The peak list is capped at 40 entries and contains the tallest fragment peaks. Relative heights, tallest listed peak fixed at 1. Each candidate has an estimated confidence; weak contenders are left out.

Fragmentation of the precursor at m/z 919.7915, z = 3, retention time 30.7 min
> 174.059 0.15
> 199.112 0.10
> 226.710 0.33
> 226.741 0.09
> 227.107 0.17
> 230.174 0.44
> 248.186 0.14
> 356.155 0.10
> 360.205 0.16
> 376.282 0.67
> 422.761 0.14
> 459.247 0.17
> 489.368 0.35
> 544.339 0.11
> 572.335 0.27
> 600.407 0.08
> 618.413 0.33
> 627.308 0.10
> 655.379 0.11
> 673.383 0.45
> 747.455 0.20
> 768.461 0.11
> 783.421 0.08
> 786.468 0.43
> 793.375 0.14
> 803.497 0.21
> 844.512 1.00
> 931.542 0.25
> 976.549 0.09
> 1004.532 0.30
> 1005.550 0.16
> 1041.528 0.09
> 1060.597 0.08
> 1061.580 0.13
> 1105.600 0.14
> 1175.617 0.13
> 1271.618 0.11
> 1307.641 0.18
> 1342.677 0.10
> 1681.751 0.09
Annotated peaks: 376.282 = y(1) +K(+229.16) | 489.368 = y(2) +I | 618.413 = y(3) +E | 747.455 = y(4) +E | 844.512 = y(5) +P | 422.761 = y(5)^2+ | 931.542 = y(6) +S | 1060.597 = y(7) +E | 1175.617 = y(8) +D | 459.247 = b(2) +(+229.16)-DN | 572.335 = b(3) +L | 673.383 = b(4) +T | 786.468 = b(5) +L | 1004.532 = b(6) +W(+31.99) | 1105.600 = b(7) +T | 1307.641 = b(9) +SD | 600.407 = y(3)-H2O | 655.379 = b(4)-H2O | 768.461 = b(5)-H2O | 544.339 = a(3) | 976.549 = a(6) | 199.112 = internal-PE-CO | 227.107 = internal-PE | 356.155 = internal-PEE | 230.174 = intact tag | 1005.550 = b(6) M+1
Best match: (+229.16)-DNLTLW(+31.99)TSDM(+15.99)QDESPEEIK(+229.16)
Conf.: 0.90
Chemical formula: C111[13C]8H187N25[15N]2O45S | Calculated monoisotopic mass: 2756.3104 Da | Precursor mass error: +15.3 ppm | Share of listed intensity explained: 77% | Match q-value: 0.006 | Order not shown by the fragments: D1-N2, S8-D9, M10-Q11

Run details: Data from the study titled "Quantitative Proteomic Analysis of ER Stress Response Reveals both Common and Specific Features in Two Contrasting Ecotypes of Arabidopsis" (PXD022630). The material is from Arabidopsis thaliana. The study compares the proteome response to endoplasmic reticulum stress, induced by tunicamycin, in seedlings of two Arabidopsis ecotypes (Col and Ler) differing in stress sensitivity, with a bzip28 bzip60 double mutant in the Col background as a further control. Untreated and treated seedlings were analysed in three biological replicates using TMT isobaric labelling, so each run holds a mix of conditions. Experimental condition: material: whole seedlings. The enzyme used for digestion was trypsin. The mass spectrometer used was Q Exactive, with HCD as the fragmentation method.